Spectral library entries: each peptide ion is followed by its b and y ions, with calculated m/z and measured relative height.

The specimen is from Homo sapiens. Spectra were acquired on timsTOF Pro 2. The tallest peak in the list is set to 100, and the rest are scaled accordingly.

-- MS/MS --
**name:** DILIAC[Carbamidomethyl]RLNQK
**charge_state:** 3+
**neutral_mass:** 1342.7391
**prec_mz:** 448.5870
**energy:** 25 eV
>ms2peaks
(1002.551,21) y8+
(889.467,29) y7+
(842.455,29) b7+
(818.430,4) y6+
(658.399,20) y5+
(599.324,36) b10++
(558.321,65) y9++
(502.298,29) y4+
(501.779,100) y8++
(445.237,58) y7++
(409.719,42) y6++
(229.118,39) b2+

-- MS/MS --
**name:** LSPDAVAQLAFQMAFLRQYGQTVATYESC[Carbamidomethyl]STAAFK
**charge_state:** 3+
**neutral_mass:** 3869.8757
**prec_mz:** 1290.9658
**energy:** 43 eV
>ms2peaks
(1535.705,40) y14+
(1335.589,45) y12+
(1315.623,82) y23++
(1304.173,69) b24++
(1268.655,37) b23++
(1264.551,27) y11+
(1250.102,85) y22++
(1163.504,100) y10+
(1141.050,66) y20++
(1076.056,72) b19++
(1000.440,46) y9+
(966.525,46) b10+
(930.495,64) b17++
(895.488,47) b9+
(871.398,65) y8+
(624.335,55) y6+
(583.309,58) b6+

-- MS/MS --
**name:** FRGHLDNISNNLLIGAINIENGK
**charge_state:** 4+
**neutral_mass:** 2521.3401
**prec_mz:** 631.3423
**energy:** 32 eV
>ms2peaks
(1268.613,12) b11+
(1154.570,11) b10+
(1141.658,5) y11+
(1040.527,5) b9+
(1028.573,25) y10+
(953.495,18) b8+
(915.489,35) y9+
(868.466,19) b16++
(858.468,11) y8+
(840.411,24) b7+
(832.947,37) b15++
(804.436,26) b14++
(787.431,12) y7+
(747.894,26) b13++
(726.368,18) b6+
(691.352,28) b12++
(674.347,20) y6+
(634.810,100) b11++
(611.341,23) b5+
(577.789,26) b10++
(571.332,23) y11++
(560.304,20) y5+
(520.767,29) b9++
(514.790,21) y10++
(477.251,23) b8++
(447.220,31) y4+
(429.738,39) y8++
(420.709,22) b7++
(394.219,33) y7++
(363.688,30) b6++
(318.177,60) y3+

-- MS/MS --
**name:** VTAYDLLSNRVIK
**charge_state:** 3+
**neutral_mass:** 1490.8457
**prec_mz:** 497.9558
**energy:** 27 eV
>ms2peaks
(1057.636,44) y9+
(829.525,40) y7+
(716.441,32) y6+
(696.896,100) y12++
(646.372,48) y11++
(629.409,41) y5+
(610.854,60) y10++
(358.724,71) y6++

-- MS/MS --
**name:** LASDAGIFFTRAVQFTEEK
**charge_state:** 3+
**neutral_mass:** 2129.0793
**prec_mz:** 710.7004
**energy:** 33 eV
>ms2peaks
(1208.627,33) y10+
(1107.579,11) y9+
(1009.005,69) y18++
(992.494,35) b18++
(973.486,100) y17++
(951.478,7) y8+
(929.970,39) y16++
(880.441,43) y7+
(872.457,27) y15++
(836.938,89) y14++
(781.373,30) y6+
(751.886,33) y12++
(678.351,31) y11++
(653.314,27) y5+
(604.817,38) y10++
(554.293,27) y9++
(515.246,35) b6+
(506.246,35) y4+
(476.243,17) y8++
(458.225,33) b5+
(405.198,9) y3+
(387.187,22) b4+
(276.155,43) y2+

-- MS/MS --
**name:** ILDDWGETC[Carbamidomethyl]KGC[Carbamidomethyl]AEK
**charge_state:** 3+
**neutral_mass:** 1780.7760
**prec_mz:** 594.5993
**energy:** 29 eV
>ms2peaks
(1139.482,40) y10+
(953.418,31) y8+
(852.370,20) y7+
(834.853,100) y14++
(778.311,97) y13++
(720.798,39) y12++
(663.284,44) y11++
(570.245,55) y10++
(564.245,18) y5+
(507.223,32) y4+
(457.229,50) b4+

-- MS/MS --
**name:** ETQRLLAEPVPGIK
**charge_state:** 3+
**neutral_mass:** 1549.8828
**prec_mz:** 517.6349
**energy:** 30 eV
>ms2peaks
(1036.640,11) y10+
(941.505,8) b8+
(923.556,8) y9+
(812.462,35) b7+
(810.472,11) y8+
(741.425,35) b6+
(739.435,13) y7+
(711.427,13) y13++
(660.904,20) y12++
(628.341,20) b5+
(610.392,48) y6+
(596.874,21) y11++
(515.257,15) b4+
(513.340,12) y5+
(471.256,17) b8++
(414.271,100) y4+
(317.218,19) y3+
(314.674,26) b5++
(305.700,27) y6++

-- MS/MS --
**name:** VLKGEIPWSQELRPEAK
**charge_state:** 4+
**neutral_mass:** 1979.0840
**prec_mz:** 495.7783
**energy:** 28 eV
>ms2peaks
(1243.643,39) y10+
(1057.564,42) y9+
(970.532,48) y8+
(884.473,56) y15++
(842.473,45) y7+
(737.456,54) b7+
(690.880,66) b12++
(670.852,38) y11++
(640.403,64) b6+
(634.338,54) b11++
(622.325,89) y10++
(600.346,71) y5+
(529.285,100) y9++
(527.319,44) b5+

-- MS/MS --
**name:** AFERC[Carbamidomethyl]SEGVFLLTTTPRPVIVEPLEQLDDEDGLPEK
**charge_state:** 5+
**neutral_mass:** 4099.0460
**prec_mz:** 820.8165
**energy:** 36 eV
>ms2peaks
(1421.744,24) b25++
(1296.604,63) b11+
(1258.580,45) y11+
(1252.154,78) b22++
(1187.633,13) b21++
(1183.520,32) b10+
(1138.099,49) b20++
(1130.521,24) y10+
(1036.452,32) b9+
(1017.437,27) y9+
(983.496,16) b17++
(937.383,31) b8+
(902.410,34) y8+
(880.362,51) b7+
(863.905,74) y15++
(799.383,66) y14++
(787.383,35) y7+
(755.872,62) b13++
(705.348,100) b12++
(664.287,51) b5+
(648.806,64) b11++
(629.794,20) y11++
(592.264,83) b10++
(543.314,52) y5+
(518.729,64) b9++
(373.208,52) y3+

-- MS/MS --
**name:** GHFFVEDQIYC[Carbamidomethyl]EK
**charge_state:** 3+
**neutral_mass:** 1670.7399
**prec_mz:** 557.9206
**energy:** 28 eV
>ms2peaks
(1073.505,32) b9+
(960.421,90) b8+
(955.419,30) y7+
(840.392,36) y6+
(832.362,20) b7+
(717.336,32) b6+
(712.333,28) y5+
(665.803,53) y10++
(599.249,71) y4+
(592.269,42) y9++
(588.293,100) b5+
(489.224,59) b4+
(480.714,57) b8++
(436.186,56) y3+
(342.156,89) b3+
(300.128,36) y4++
(276.155,31) y2+